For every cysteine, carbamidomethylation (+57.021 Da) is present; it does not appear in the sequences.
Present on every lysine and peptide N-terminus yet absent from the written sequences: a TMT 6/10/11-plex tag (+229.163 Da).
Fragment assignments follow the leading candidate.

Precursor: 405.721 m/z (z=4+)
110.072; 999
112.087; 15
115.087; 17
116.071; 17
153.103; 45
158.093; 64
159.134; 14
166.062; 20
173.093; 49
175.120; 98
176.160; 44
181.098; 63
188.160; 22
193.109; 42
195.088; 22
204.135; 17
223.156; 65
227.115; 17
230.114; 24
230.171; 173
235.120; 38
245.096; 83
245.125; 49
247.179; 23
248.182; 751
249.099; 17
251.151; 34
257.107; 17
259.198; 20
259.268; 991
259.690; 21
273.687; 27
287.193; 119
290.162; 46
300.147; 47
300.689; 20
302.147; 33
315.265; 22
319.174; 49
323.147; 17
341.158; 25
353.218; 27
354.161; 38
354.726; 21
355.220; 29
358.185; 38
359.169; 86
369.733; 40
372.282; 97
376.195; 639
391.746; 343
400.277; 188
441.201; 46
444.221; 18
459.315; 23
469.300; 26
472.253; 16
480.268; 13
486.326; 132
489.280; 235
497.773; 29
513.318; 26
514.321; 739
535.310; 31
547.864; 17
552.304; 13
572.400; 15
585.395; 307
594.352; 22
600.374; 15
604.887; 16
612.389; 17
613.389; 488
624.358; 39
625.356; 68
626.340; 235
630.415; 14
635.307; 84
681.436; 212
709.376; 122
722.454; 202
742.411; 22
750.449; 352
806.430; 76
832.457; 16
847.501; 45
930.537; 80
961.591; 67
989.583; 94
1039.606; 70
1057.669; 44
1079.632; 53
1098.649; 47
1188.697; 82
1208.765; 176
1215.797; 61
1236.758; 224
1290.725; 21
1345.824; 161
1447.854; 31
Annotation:
175.120 y_1 +R
319.174 y_3 +GS
376.195 y_4 +G
489.280 y_5 +I
626.340 y_6 +H
287.193 b_1 +G
400.277 b_2 +L
514.321 b_3 +N
613.389 b_4 +V
750.449 b_5 +H
847.501 b_6 +P
497.773 b_7++ +M[Oxidation]
158.093 y_1-NH3
245.125 y_2-NH3
302.147 y_3-NH3
358.185 y_4-H2O
359.169 y_4-NH3
472.253 y_5-NH3
709.376 y_7-CH4SO
806.430 y_8-CH4SO
930.537 b_7-CH4SO
259.198 a_1
372.282 a_2
486.326 a_3
585.395 a_4
722.454 a_5
223.156 internal HI-CO
235.120 internal HP
245.096 internal PM[Oxidation]
251.151 internal HI
110.072 imm H
112.087 imm R-NH3
230.171 tag ion
Putative IDs:
* GLNVHPM[Oxidation]HIGGSR	99%
Modifications: oxidation on M7 | Calculated mass: 1618.8565 Da | Share of listed intensity explained: 55% | Bond coverage: 11 of 12 | Order not fixed by the main ion series: G11-S12

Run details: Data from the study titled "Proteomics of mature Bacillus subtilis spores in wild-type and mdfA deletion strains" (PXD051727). Organism(s): Bacillus subtilis PY79. Conditions of this sample: strain: PY79; material: mature spores; extract: high pH reversed-phase peptide fraction; fraction: 8. Digestion protease: trypsin. Source instrument: Orbitrap Fusion.